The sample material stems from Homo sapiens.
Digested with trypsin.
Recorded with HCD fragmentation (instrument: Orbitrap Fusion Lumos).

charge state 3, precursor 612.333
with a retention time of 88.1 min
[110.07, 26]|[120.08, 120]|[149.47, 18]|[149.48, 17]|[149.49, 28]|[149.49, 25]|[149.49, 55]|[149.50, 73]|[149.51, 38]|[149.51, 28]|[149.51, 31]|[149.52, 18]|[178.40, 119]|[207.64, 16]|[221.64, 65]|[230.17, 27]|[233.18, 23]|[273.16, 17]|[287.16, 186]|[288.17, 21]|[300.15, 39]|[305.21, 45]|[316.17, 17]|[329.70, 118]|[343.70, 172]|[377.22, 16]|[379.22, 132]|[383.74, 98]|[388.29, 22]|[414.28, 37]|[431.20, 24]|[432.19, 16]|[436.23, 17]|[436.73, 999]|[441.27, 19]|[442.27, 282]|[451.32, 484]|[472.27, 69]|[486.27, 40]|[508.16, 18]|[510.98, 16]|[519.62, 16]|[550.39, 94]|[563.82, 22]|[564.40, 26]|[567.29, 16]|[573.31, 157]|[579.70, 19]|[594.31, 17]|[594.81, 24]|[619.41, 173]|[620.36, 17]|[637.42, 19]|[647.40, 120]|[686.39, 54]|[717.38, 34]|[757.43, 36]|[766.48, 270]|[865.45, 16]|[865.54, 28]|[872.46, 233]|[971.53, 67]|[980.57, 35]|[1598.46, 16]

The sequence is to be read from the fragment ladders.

The 3+ precursor ion, m/z 612.333, has neutral mass 1833.977 Da.

The y series is read from the C-terminus and starts from water plus a proton (19.018):
y1 451.32: +432.30 = K(+304.21)
y2 550.39: +99.07 = V
y3 717.38: +166.99 = S(+79.97)
End of the y ladder to MH+: 1117.60 = residues not identified by this step

b series, N-terminal residue first, counted from a proton (1.007):
b1 442.27: +441.26 = H with the terminal +304.21
b2 573.31: +131.04 = M
b3 686.39: +113.08 = L/I
b4 757.43: +71.04 = A
b5 872.46: +115.03 = D
b6 971.53: +99.07 = V

Across the two ladders, b 971.53 to the complement of y 717.38: 147.08 = F

The matched sequence, [+304.2071]-HMLADVFS[+79.9663]VK[+304.2071], has a theoretical mass of 1833.971 Da. These steps cannot tell L from I.

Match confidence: 0.99
Explained peaks:
H immonium: 110.07
F immonium: 120.08
b_1^2: 221.64
b_2^2: 287.16
int LAD: 300.15
intact tag: 305.21
int MLA: 316.17
b_3^2: 343.70
b_4^2: 379.22
y_4-H3PO4^2: 383.74
a_1: 414.28
int MLAD: 431.20
b_5^2: 436.73
b_1: 442.27
y_1: 451.32
b_6^2: 486.27
y_2: 550.39
b_2: 573.31
b_8-H3PO4^2: 594.31
b_8-H3PO4^2 M+1: 594.81
y_3-H3PO4: 619.41
b_3: 686.39
y_3: 717.38
b_4: 757.43
y_4-H3PO4: 766.48
y_5-H3PO4: 865.54
b_5: 872.46
b_6: 971.53
y_6-H3PO4: 980.57